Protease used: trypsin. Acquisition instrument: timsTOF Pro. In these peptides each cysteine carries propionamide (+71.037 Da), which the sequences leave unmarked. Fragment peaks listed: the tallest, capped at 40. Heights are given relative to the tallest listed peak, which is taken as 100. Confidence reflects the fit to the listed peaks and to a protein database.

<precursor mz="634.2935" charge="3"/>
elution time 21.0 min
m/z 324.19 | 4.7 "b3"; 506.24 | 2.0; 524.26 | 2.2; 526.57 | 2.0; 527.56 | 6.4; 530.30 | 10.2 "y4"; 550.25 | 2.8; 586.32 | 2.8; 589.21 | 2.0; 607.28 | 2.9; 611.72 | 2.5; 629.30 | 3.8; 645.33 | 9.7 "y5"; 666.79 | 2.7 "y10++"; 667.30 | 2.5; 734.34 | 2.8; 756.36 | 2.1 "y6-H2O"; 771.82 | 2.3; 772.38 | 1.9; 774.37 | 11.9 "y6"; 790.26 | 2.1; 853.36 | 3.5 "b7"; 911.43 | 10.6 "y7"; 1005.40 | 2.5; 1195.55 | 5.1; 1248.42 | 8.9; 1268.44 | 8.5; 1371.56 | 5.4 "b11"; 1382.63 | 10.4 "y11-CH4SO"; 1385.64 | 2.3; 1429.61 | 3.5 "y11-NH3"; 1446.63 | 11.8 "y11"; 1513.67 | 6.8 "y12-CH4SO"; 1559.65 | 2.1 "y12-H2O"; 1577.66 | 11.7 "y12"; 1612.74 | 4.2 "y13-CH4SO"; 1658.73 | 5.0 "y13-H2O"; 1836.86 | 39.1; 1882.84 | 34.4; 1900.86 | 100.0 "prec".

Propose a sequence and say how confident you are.
(pyro)-QLVMNHM(ox)HHEDQQVR (prob. 99%)

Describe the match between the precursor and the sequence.
+6.2 ppm, based on a calculated m/z of 634.2896.